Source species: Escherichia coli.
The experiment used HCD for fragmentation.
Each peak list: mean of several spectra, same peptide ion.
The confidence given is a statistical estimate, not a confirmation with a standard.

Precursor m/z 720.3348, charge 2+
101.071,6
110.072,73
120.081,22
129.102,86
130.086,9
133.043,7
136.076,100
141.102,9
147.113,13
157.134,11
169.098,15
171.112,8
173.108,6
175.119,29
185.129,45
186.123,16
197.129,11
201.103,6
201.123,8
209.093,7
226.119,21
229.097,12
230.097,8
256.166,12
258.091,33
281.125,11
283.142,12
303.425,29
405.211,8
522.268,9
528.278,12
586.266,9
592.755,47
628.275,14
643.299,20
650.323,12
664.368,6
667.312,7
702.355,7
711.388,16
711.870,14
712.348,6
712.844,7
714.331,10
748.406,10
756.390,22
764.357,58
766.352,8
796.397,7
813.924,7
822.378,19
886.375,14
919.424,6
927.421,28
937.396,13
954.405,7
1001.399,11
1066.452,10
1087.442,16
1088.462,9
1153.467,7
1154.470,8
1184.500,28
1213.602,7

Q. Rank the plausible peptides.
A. IAAPC(cam)YPFDTER, high

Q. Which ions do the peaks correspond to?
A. 120.081 is imm(F), 133.043 is imm(C(cam)), 136.076 is imm(Y), 157.134 is a_2, 175.119 is y_1, 185.129 is b_2, 256.166 is b_3, 405.211 is y_3, 592.755 is y_9^2, 628.275 is y_10^2, 667.312 is y_5, 764.357 is y_6, 927.421 is y_7, 1087.442 is y_8, 1088.462 is y_8 M+1, 1184.500 is y_9

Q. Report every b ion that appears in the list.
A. b2 and b3.

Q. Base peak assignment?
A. m/z: 136.076 | Ion: imm(Y) | Description: the immonium ion of tyrosine

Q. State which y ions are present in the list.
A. y1, y3, y5, y6, y7, y8, y9 and y10.